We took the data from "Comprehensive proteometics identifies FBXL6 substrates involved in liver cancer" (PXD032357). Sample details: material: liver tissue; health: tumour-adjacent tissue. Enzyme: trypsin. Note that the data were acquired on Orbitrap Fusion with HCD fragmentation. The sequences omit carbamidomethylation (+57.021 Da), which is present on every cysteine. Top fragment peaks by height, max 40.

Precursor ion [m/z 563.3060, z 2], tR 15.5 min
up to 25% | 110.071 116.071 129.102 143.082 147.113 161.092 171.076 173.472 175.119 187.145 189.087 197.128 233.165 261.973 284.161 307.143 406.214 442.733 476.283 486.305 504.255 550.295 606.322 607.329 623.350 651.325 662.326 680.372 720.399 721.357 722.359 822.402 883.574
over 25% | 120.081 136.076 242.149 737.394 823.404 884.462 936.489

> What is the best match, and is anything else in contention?
GAIFGGFK[GG]SK
Certainty: confident

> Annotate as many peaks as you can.
y1	147.113
y3	476.283
y4	623.350
y5	680.372
y6	737.394
y7	884.462
y7^2	442.733
b3	242.149
y1-18	129.102
y4-17	606.322
GGFK[GG] internal	504.255
F immonium	120.081

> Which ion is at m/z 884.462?
m/z 884.462 is assigned as y7, that is, the last 7 residues (FGGFKSK), charge 1+.